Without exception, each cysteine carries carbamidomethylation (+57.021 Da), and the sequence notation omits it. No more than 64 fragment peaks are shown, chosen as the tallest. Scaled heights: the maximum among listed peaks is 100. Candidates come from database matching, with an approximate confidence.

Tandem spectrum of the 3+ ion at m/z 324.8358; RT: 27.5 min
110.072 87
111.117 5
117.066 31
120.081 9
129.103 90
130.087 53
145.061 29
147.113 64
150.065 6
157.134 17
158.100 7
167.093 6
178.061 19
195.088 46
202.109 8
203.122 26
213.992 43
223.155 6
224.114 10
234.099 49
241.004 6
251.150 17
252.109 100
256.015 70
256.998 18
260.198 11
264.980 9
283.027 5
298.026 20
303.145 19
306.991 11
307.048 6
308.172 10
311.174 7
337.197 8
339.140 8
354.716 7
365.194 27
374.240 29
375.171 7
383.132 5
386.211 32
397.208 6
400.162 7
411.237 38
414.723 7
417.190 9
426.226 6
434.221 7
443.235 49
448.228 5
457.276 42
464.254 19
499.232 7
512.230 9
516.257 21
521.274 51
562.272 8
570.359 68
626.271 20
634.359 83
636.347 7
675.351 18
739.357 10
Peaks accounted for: 110.07 [Imm-H], 117.07 [a2], 129.10 [y1-H2O], 130.09 [y1-NH3], 145.06 [b2], 147.11 [y1], 252.11 [int(GGH)], 260.20 [y2], 308.17 [int(GHL)], 339.14 [b4], 365.19 [int(GGHL)], 374.24 [y3], 375.17 [int(LM[+15.9949]N)], 386.21 [y6++], 411.24 [y8-CH4SO++], 414.72 [y7++], 443.24 [y8++], 457.28 [y4-CH4SO], 512.23 [int(HLM[+15.9949]N)], 521.27 [y4], 570.36 [y5-CH4SO], 634.36 [y5]
Match: SGGHLM[+15.9949]NLK - almost certain
Formula: C40H69N13O13S | Monoisotopic mass: 971.4859 Da | Precursor mass error: -0.3 ppm | Matched intensity: 60% | Bond coverage: 8 of 8 | From protein: Mediator of RNA polymerase II transcription subunit 1 (MED1, Q15648) | Residues: 215-223 | Species: Homo sapiens | Neutral mass: 971.486 Da

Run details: Sample from Homo sapiens. Digested with trypsin. Fragmentation: HCD.